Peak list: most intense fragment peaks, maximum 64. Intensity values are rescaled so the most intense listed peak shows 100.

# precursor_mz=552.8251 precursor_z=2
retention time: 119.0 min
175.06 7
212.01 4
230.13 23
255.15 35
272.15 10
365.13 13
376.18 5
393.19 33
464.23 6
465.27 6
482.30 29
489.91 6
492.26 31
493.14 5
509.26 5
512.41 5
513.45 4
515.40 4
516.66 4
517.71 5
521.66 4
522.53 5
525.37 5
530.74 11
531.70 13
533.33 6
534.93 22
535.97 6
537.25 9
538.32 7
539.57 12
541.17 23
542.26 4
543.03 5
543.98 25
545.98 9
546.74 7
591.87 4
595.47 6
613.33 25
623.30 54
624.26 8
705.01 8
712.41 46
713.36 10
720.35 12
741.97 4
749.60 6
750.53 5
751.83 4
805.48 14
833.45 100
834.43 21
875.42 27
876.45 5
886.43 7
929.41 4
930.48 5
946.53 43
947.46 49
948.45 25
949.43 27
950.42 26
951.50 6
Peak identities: 175.06 = y1; 255.15 = y2-NH3; 272.15 = y2; 365.13 = a1; 393.19 = b1; 482.30 = y4; 492.26 = b2; 493.14 = b2 13C; 543.98 = precursor-H2O²⁺; 613.33 = y5; 623.30 = b3; 624.26 = b3 13C; 712.41 = y6; 713.36 = y6 13C; 720.35 = b4; 805.48 = a5; 833.45 = b5; 834.43 = b5 13C; 930.48 = b6
Proposed sequence: (tmt)-YVMPLPR (99%)
PTMs: a TMT 6/10/11-plex tag on the N-terminus | Chemical formula: C49[13C]4H86N11[15N]O11S | Intensity explained: 50% | Bond coverage: 6 of 6 | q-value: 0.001 | Termini: one end was not made by the enzyme | Residues whose order the peaks leave open: none

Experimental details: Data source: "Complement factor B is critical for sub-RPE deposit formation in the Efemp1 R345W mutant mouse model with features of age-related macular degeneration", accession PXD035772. The origin of the sample is Mus musculus. The study tests whether alternative complement pathway factor B (Cfb) is needed for sub-RPE deposit formation in Efemp1 R345W knock-in mice, a model with features of age-related macular degeneration. Eye proteomes from aged mice of different genotypes were compared by TMT11 multiplexed quantitative proteomics. All runs are fractions of one pooled labelled sample. The peptides result from digestion with trypsin. The instrument in this experiment was Orbitrap Fusion Lumos; ions were fragmented by CID. The fragment scans are low resolution (about ±0.5 m/z).